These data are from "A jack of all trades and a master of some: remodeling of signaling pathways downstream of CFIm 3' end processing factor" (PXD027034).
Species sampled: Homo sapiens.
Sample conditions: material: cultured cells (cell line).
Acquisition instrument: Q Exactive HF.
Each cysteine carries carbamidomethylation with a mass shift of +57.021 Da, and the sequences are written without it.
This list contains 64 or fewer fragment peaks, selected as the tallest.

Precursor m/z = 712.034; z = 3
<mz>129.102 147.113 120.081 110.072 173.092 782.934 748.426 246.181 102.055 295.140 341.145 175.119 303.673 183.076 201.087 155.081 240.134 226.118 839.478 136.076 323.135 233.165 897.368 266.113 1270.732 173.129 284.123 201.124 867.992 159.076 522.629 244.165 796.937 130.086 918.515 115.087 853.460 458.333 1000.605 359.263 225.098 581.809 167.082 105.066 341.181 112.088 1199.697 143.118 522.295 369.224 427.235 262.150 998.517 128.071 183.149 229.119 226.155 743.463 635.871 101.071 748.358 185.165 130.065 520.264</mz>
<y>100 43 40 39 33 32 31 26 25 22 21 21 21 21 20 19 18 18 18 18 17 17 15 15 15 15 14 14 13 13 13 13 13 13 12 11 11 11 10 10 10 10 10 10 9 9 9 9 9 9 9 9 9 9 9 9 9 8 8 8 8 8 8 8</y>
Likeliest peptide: EATGLS[Phospho]PQAAQEKDGIVIVK
Confidence in the match: 0.99
Monoisotopic mass: 2133.0719 Da
Explained intensity: 47%
Protein match: Zinc finger protein with KRAB and SCAN domains 1 (ZKSCAN1, P17029)
Location: 8-27
Assigned peaks: 129.102 is y1-H2O; 147.113 is y1; 173.092 is a2; 782.934 is y15-H3PO4 2+; 748.426 is y14 2+; 246.181 is y2; 102.055 is a1; 341.145 is b4-H2O; 183.076 is b2-H2O; 201.087 is b2; 839.478 is y16-H3PO4 2+; 1270.732 is y12; 284.123 is b3-H2O; 867.992 is y17-H3PO4 2+; 130.086 is y1-NH3; 918.515 is y18-H3PO4 2+; 458.333 is y4; 1000.605 is y9; 359.263 is y3; 1199.697 is y11; 743.463 is y7; 635.871 is y12 2+; 101.071 is immonium Q